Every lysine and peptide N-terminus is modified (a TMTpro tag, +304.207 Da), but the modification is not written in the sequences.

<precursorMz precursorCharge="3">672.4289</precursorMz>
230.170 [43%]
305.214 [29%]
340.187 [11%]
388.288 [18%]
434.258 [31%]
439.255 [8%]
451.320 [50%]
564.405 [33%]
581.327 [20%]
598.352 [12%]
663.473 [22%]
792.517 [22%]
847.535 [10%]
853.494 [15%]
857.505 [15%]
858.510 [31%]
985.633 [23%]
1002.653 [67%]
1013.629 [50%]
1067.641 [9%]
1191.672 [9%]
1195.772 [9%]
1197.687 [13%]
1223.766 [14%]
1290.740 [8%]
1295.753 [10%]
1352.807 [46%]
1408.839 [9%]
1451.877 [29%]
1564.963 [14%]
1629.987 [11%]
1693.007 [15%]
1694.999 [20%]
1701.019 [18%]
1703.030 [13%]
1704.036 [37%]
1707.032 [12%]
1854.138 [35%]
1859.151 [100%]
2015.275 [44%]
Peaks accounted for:
mz,ion
305.21,intact tag
340.19,int(PIE)
434.26,b1
439.26,int(PIEV)
451.32,y1
564.41,y2
581.33,b2
663.47,y3
792.52,y4
985.63,a3
1002.65,y6
1013.63,b3
1195.77,a5
1223.77,b5
1352.81,b6
1451.88,b7
1564.96,b8
2015.28,p
Match: EFKPIEVLK
Confidence: firm
Modifications: only the fixed ones; Elemental formula: C77[13C]21H162N14[15N]6O23; Error: +0.0 ppm; Share of listed intensity explained: 53%; Backbone bonds with an ion: 7 of 8; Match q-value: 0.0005; Order taken from the database: P4-I5

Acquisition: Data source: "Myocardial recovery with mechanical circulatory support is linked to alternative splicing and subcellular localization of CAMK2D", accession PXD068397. Origin (species): Homo sapiens. The proteins had been digested by trypsin. Acquisition instrument: Q Exactive HF-X. These are deconvoluted peaks, so an ion of higher charge, the precursor included, can appear at its 1+ m/z.